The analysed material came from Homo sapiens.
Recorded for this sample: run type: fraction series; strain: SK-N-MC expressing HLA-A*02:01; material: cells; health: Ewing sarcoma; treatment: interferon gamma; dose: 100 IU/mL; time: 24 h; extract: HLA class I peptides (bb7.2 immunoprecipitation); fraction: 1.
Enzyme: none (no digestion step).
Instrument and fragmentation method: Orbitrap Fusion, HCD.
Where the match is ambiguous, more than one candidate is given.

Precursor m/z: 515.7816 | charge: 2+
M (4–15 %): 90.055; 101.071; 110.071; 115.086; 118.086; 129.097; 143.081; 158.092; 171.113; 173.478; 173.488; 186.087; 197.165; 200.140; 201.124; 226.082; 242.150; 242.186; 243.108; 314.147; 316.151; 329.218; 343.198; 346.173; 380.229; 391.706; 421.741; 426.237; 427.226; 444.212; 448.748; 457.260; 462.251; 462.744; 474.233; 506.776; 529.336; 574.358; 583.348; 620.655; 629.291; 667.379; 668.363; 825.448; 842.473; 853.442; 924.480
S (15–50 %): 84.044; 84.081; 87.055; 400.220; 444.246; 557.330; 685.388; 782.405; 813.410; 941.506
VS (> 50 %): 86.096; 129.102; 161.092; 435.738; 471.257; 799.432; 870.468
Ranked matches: {"KLSDLQNAAA": 0.99}
Calculated monoisotopic mass: 1029.5455 Da; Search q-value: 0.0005; Protein match: Mitochondrial ornithine transporter 1 (SLC25A15, Q9Y619); Protein positions: 103-112
Labelled peaks: 90.055 y1 | 161.092 y2 | 346.173 y4 | 474.233 y5 | 242.186 b2 | 329.218 b3 | 444.246 b4 | 557.330 b5 | 685.388 b6 | 343.198 b6++ | 799.432 b7 | 400.220 b7++ | 870.468 b8 | 435.738 b8++ | 941.506 b9 | 471.257 b9++ | 143.081 y2-H2O | 426.237 b4-H2O | 667.379 b6-H2O | 668.363 b6-NH3 | 782.405 b7-NH3 | 391.706 b7-NH3++ | 853.442 b8-NH3 | 924.480 b9-NH3 | 462.251 b9-H2O++ | 462.744 b9-NH3++ | 529.336 a5 | 842.473 a8 | 506.776 p-H2O++ | 158.092 internal-NA-CO | 186.087 internal-NA | 201.124 internal-LS | 242.150 internal-LQ | 243.108 internal-QN | 314.147 internal-QNA | 316.151 internal-LSD | 444.212 internal-SDLQ | 84.044 imm Q-NH3 | 84.081 imm K-NH3 | 86.096 imm L/I | 87.055 imm N | 101.071 imm Q